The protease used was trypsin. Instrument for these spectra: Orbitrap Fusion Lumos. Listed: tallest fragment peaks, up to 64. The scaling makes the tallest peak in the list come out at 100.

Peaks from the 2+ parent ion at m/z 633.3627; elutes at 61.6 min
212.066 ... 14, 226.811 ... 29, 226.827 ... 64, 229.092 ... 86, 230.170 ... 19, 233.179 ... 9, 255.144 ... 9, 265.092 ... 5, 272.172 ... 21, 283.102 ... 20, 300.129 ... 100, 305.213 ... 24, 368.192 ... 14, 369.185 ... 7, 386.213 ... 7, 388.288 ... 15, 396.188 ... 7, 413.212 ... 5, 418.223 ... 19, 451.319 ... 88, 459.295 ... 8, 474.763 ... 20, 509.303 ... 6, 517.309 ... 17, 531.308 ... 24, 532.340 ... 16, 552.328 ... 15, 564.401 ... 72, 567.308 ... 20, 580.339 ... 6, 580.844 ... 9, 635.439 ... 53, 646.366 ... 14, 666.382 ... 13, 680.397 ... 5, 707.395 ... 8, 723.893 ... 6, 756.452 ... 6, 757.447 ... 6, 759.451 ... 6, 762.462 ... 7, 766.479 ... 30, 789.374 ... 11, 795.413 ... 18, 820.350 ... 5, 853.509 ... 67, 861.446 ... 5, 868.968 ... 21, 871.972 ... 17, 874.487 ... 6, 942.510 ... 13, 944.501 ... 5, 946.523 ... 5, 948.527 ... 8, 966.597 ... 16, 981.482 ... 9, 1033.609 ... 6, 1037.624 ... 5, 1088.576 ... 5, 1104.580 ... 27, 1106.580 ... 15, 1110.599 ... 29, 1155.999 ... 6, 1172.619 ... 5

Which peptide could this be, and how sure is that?
#1 NNALSMALK[TMTpro] (prob. 0.99)

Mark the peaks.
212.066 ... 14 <b2-NH3>, 226.811 ... 29 <unassigned>, 226.827 ... 64 <unassigned>, 229.092 ... 86 <b2>, 230.170 ... 19 <unassigned>, 233.179 ... 9 <unassigned>, 255.144 ... 9 <unassigned>, 265.092 ... 5 <unassigned>, 272.172 ... 21 <unassigned>, 283.102 ... 20 <b3-NH3>, 300.129 ... 100 <b3>, 305.213 ... 24 <tag ion>, 368.192 ... 14 <unassigned>, 369.185 ... 7 <unassigned>, 386.213 ... 7 <unassigned>, 388.288 ... 15 <unassigned>, 396.188 ... 7 <b4-NH3>, 413.212 ... 5 <b4>, 418.223 ... 19 <unassigned>, 451.319 ... 88 <y1>, 459.295 ... 8 <unassigned>, 474.763 ... 20 <unassigned>, 509.303 ... 6 <unassigned>, 517.309 ... 17 <unassigned>, 531.308 ... 24 <unassigned>, 532.340 ... 16 <unassigned>, 552.328 ... 15 <unassigned>, 564.401 ... 72 <y2>, 567.308 ... 20 <unassigned>, 580.339 ... 6 <unassigned>, 580.844 ... 9 <unassigned>, 635.439 ... 53 <y3>, 646.366 ... 14 <unassigned>, 666.382 ... 13 <unassigned>, 680.397 ... 5 <unassigned>, 707.395 ... 8 <unassigned>, 723.893 ... 6 <unassigned>, 756.452 ... 6 <unassigned>, 757.447 ... 6 <unassigned>, 759.451 ... 6 <unassigned>, 762.462 ... 7 <unassigned>, 766.479 ... 30 <y4>, 789.374 ... 11 <unassigned>, 795.413 ... 18 <unassigned>, 820.350 ... 5 <unassigned>, 853.509 ... 67 <y5>, 861.446 ... 5 <unassigned>, 868.968 ... 21 <unassigned>, 871.972 ... 17 <unassigned>, 874.487 ... 6 <unassigned>, 942.510 ... 13 <unassigned>, 944.501 ... 5 <unassigned>, 946.523 ... 5 <unassigned>, 948.527 ... 8 <unassigned>, 966.597 ... 16 <y6>, 981.482 ... 9 <unassigned>, 1033.609 ... 6 <unassigned>, 1037.624 ... 5 <y7>, 1088.576 ... 5 <unassigned>, 1104.580 ... 27 <unassigned>, 1106.580 ... 15 <unassigned>, 1110.599 ... 29 <unassigned>, 1155.999 ... 6 <unassigned>, 1172.619 ... 5 <unassigned>

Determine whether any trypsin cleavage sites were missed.
None.

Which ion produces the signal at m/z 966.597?
That's y6 at m/z 966.597, in other words the last 6 residues (LSMALK), charge 1+.